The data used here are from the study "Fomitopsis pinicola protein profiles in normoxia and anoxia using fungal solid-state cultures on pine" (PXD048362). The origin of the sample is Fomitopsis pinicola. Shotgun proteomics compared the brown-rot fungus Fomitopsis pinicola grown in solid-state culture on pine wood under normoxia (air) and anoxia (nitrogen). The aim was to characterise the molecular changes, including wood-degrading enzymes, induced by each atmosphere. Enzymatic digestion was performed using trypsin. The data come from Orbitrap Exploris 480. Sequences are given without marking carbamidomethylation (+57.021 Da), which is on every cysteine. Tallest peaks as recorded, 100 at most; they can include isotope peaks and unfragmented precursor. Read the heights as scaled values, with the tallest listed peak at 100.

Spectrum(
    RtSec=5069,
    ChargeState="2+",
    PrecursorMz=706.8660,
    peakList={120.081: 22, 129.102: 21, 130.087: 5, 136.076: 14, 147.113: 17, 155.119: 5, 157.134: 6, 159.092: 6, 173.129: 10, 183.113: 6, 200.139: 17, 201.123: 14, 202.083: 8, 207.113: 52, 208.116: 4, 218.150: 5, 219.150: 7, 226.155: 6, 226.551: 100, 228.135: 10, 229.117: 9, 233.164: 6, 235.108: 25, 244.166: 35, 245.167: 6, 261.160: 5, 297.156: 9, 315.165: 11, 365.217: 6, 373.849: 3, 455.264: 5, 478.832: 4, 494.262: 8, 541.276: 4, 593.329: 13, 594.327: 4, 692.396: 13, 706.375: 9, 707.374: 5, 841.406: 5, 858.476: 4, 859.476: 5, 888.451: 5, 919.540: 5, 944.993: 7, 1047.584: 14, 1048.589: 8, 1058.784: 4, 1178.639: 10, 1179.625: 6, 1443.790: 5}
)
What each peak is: 147.113 [y1+ +K], 218.150 [y2+ +A], 365.217 [y3+ +F], 494.262 [y4+ +E], 593.329 [y5+ +V], 692.396 [y6+ +V], 1047.584 [y10+], 1178.639 [y11+ +M], 235.108 [b2+ +SF], 129.102 [y1-H2O+], 130.087 [y1-NH3+], 200.139 [y2-H2O+], 201.123 [y2-NH3+], 207.113 [a2+], 120.081 [immonium F], 208.116 [a2+ 13C], 1048.589 [y10+ 13C]
Likeliest peptide: SFMGANIVVEFAK
Posterior probability: 99%
Mods: none; Molecular formula: C65H101N15O18S; Precursor mass error: +0.3 ppm; Matched intensity: 43%; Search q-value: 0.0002; Stretches of unproven order: S1-F2, G4-I7